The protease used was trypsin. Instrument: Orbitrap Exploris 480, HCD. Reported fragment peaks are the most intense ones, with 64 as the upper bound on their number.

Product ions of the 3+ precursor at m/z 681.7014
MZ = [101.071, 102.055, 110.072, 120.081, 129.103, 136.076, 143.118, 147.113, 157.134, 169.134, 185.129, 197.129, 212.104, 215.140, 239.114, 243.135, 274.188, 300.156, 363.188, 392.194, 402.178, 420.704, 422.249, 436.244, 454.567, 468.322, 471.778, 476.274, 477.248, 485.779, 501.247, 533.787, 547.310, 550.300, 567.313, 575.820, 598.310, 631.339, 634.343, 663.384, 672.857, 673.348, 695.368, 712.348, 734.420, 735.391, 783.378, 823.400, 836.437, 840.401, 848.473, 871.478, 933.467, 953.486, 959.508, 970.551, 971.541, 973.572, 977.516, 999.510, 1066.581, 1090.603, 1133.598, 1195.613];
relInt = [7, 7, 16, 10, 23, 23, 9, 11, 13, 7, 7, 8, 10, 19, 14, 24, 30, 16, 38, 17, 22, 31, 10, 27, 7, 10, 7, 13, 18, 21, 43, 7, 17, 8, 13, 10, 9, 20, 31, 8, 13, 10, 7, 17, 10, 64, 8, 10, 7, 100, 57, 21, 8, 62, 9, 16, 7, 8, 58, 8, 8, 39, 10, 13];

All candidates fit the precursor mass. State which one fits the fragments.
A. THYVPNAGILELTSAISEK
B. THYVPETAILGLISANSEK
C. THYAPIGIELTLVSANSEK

Candidate A: THYVPNAGILELTSAISEK.

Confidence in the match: 0.99
Interpreted peaks: immonium E = 102.055, immonium H = 110.072, y1-H2O = 129.103, immonium Y = 136.076, y1 = 147.113, int AI-CO = 157.134, int VP-CO = 169.134, int AI = 185.129, int VP = 197.129, int PN = 212.104, int LT = 215.140, b2 = 239.114, int LE = 243.135, y3 = 363.188, b7^2 = 392.194, b3 = 402.178, b8^2 = 420.704, y4 = 476.274, b9^2 = 477.248, b4 = 501.247, b10^2 = 533.787, y5 = 547.310, y6 = 634.343, b6 = 712.348, y7 = 735.391, b7 = 783.378, b8 = 840.401, y8 = 848.473, b9 = 953.486, y9-H2O = 959.508, y9 = 977.516, y10 = 1090.603, b11 = 1195.613